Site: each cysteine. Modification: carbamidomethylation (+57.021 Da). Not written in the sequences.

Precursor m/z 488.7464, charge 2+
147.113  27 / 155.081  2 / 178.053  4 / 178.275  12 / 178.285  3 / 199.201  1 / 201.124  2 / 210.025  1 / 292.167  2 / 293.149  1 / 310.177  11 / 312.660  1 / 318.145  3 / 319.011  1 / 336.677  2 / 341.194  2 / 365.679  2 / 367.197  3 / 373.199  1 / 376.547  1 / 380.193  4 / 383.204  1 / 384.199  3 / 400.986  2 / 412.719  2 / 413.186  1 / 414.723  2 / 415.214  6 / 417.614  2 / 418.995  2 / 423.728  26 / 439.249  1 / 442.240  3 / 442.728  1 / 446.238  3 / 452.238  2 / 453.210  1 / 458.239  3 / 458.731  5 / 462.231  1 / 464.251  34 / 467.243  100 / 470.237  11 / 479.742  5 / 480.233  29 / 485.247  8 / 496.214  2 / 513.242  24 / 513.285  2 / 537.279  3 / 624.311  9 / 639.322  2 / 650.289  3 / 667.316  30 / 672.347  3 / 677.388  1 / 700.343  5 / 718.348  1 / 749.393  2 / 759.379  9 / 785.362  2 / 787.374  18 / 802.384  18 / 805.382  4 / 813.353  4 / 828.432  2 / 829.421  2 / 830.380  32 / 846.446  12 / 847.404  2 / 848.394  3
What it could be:
1. (+43.01)-SPREPGYK, fairly confident
PTMs: carbamylation on the N-terminus
Formula: C42H65N13O14
Precursor mass error: +0.9 ppm
Explained intensity: 57%
Cleavages seen: 7 of 7
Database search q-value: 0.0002
Order not fixed by the main ion series: none
Matched peaks: 147.113 (y1), 310.177 (y2), 367.197 (y3), 464.251 (y4), 749.393 (y6), 846.446 (y7), 423.728 (y7 2+), 384.199 (b3), 513.242 (b4), 667.316 (b6), 830.380 (b7), 292.167 (y2-H2O), 293.149 (y2-NH3), 446.238 (y4-H2O), 828.432 (y7-H2O), 829.421 (y7-NH3), 414.723 (y7-H2O 2+), 415.214 (y7-NH3 2+), 496.214 (b4-NH3), 650.289 (b6-NH3), 813.353 (b7-NH3), 485.247 (a4), 639.322 (a6), 802.384 (a7), 479.742 (prec-H2O 2+), 480.233 (prec-NH3 2+), 155.081 (internal PG), 318.145 (internal PGY), 383.204 (internal PRE), 537.279 (internal PREPG), 700.343 (internal PREPGY)

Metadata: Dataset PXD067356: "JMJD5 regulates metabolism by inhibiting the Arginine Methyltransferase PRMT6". Organisms in this study: Homo sapiens and Mus musculus. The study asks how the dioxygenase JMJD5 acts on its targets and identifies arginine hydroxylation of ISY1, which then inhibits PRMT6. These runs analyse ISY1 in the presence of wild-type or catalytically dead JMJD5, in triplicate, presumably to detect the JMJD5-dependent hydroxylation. Proteins were subjected to digestion with trypsin. Instrument = Orbitrap Fusion Lumos; fragmentation = HCD.